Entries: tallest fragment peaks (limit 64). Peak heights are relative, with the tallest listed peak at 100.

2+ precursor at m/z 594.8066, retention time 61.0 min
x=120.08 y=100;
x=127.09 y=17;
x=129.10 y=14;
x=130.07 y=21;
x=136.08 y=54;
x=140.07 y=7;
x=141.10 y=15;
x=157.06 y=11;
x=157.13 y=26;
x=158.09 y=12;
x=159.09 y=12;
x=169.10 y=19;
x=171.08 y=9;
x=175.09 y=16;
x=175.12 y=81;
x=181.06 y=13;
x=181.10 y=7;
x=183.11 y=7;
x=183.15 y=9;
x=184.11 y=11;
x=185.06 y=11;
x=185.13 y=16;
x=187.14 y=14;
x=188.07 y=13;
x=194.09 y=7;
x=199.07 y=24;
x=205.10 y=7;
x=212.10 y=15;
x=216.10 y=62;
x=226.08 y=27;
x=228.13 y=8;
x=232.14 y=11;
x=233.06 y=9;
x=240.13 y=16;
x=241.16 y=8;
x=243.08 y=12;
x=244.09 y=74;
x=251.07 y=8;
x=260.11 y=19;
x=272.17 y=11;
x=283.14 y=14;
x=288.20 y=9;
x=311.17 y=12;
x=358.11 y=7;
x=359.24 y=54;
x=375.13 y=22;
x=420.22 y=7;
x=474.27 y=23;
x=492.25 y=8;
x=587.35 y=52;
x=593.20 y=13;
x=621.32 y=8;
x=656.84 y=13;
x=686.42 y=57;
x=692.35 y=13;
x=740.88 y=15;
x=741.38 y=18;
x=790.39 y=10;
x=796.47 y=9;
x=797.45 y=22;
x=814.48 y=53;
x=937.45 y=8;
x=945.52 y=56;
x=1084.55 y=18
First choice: NEMQVLDAIR
Confidence in the match: 0.99
Modifications: none
Calculated monoisotopic mass: 1187.5969 Da
Mass error: +1.5 ppm
Bond coverage: 8 of 9
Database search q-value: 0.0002
Observed mass: 1187.599 Da
Residues whose order the peaks leave open: N1-E2
Fragment assignments: 157.13 (internal AI-CO), 158.09 (y1-NH3+), 175.12 (y1+), 185.13 (internal AI), 216.10 (a2+), 226.08 (b2-H2O+), 228.13 (internal QV), 244.09 (b2+), 260.11 (internal MQ), 288.20 (y2+), 358.11 (b3-NH3+), 359.24 (y3+), 375.13 (b3+), 474.27 (y4+), 587.35 (y5+), 686.42 (y6+), 796.47 (y7-H2O+), 797.45 (y7-NH3+), 814.48 (y7+), 945.52 (y8+)

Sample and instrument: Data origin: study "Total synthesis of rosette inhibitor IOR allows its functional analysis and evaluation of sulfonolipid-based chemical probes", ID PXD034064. Photoaffinity probe (7.5 µM) labelling with UV crosslinking, then click chemistry to biotin-TAMRA. Streptavidin enrichment with on-bead trypsin/Lys-C digestion, or in-gel digestion. Nano-LC on a 50 cm C18 column, DDA on Q Exactive Plus/HF. Enzymatic digestion was performed using trypsin.